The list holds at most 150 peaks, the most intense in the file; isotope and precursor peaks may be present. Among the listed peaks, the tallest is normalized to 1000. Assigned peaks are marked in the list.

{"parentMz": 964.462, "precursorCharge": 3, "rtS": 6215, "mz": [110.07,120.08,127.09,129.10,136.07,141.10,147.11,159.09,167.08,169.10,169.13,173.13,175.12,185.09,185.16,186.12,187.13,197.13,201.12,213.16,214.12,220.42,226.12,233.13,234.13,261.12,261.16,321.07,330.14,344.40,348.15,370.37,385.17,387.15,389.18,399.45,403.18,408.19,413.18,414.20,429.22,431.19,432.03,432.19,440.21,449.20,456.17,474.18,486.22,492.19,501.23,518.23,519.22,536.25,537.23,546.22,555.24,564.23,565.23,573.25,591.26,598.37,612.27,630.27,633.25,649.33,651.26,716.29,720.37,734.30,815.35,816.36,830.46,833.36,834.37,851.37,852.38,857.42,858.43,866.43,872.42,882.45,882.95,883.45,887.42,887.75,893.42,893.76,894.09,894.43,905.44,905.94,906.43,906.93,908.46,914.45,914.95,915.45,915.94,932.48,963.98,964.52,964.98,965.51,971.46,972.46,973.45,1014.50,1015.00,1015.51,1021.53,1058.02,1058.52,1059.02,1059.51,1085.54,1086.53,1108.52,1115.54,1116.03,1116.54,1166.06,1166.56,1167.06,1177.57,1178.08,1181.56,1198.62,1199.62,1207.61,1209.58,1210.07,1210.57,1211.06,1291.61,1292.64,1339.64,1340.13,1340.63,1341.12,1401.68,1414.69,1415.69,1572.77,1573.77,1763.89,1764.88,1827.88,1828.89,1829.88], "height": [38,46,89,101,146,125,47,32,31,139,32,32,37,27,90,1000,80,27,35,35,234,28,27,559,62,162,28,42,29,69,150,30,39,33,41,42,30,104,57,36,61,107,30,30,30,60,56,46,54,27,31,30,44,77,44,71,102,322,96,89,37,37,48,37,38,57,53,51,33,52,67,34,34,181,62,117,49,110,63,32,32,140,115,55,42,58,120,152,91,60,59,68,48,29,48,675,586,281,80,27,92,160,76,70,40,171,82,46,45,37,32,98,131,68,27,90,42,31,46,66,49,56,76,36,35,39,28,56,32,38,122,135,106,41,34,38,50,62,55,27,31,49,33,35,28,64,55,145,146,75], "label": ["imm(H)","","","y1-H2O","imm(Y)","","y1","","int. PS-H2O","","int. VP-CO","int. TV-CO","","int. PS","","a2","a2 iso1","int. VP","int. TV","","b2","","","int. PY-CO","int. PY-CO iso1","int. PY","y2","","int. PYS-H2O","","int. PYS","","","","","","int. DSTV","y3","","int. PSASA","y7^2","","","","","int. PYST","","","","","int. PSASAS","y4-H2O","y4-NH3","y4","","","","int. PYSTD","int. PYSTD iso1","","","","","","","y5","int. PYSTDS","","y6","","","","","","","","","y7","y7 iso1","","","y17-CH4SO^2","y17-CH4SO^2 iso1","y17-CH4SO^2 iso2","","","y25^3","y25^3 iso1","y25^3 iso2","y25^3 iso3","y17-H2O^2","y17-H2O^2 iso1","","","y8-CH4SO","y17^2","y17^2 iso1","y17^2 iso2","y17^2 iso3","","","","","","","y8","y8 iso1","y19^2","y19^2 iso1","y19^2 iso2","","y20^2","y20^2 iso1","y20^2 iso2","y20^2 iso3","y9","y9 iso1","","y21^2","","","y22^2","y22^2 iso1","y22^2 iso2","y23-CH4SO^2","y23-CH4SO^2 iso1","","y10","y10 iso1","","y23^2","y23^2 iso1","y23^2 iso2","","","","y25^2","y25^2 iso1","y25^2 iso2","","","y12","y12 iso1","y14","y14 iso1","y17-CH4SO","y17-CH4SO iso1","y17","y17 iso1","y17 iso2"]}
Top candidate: NVPYSTDSTVPSASASELIDHALQM(ox)NK (99%)
Share of listed intensity explained: 71%
Bonds covered: 19 of 26
Order taken from the database: N1-V2, P3-Y4, T9-V10, P11-A13, S14-A15, S16-E17

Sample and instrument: Conditions of this sample: material: cell-free expression reaction (PURE system); time: 16 h at 37 °C; extract: tryptic digest. enzyme=trypsin. The measurements were made on Q Exactive.